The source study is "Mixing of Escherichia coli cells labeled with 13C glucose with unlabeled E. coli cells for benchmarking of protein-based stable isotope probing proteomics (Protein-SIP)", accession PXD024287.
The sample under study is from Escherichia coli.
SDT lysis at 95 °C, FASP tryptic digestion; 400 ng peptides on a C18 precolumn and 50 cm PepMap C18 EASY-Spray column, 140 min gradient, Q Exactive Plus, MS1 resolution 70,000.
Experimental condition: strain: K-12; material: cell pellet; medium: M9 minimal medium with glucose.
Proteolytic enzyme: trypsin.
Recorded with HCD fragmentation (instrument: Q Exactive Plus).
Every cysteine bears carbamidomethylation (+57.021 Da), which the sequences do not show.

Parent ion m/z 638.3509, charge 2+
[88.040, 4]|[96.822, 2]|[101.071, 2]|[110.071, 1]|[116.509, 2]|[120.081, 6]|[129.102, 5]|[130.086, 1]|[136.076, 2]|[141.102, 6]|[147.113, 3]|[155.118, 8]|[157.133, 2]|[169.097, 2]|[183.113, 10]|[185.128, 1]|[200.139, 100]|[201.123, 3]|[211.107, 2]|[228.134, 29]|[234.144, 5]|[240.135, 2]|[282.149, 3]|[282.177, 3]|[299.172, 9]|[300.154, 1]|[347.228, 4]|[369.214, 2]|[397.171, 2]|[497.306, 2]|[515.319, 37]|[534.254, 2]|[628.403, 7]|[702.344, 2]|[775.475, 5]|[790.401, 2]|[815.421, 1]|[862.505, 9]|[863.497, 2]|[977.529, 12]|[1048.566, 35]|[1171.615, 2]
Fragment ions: 147.11 y1, 234.14 y2, 347.23 y3, 515.32 y5, 628.40 y6, 775.48 y7, 862.51 y8, 977.53 y9, 1048.57 y10, 228.13 b2, 299.17 b3, 129.10 y1-H2O, 130.09 y1-NH3, 497.31 y5-H2O, 211.11 b2-NH3, 397.17 b4-NH3, 200.14 a2, 141.10 internal PA-CO, 157.13 internal IA-CO, 169.10 internal PA, 183.11 internal LS-H2O, 185.13 internal IA, 201.12 internal LS, 300.15 internal IAD, 369.21 internal PALS, 88.04 imm(D), 120.08 imm(F)
Interpretation: NIADSFLPALSK, 0.99
Elemental formula: C58H94N14O18
Theoretical neutral mass: 1274.6871 Da
Share of listed intensity explained: 90%
Cleavages seen: 9 of 11
Protein match: Gamma-glutamyl phosphate reductase (proA, P07004)
Position in protein: 264-275
Protein's organism: Escherichia coli
Neutral mass: 1274.687 Da